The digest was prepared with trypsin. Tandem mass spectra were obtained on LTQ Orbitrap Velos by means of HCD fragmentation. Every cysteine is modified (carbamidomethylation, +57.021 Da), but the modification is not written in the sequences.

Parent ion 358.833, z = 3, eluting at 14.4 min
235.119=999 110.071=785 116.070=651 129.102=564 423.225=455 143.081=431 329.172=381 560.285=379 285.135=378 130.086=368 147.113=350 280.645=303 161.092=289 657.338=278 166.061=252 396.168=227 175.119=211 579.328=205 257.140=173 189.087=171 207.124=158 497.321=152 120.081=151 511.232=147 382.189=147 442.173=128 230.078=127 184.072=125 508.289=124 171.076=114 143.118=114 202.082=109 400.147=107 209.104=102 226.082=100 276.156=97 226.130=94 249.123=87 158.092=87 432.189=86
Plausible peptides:
1. STNDPHFEK (secure)
PTMs: none
Monoisotopic mass: 1073.4778 Da
Cleavages seen: 6 of 8
Order not shown by the fragments: S1-T2, N3-D4
Fragment annotation:
H immonium	110.071
F immonium	120.081
y1-H2O	129.102
y1-NH3	130.086
y1	147.113
a2	161.092
b2-H2O	171.076
b2	189.087
internal ND-CO	202.082
internal PH-CO	207.124
internal ND	230.078
internal PH	235.119
internal HF-CO	257.140
y2	276.156
y4(2+)	280.645
internal HF	285.135
y5(2+)	329.172
internal PHF	382.189
b4-H2O	400.147
y3	423.225
internal PHFE	511.232
y4	560.285
y5	657.338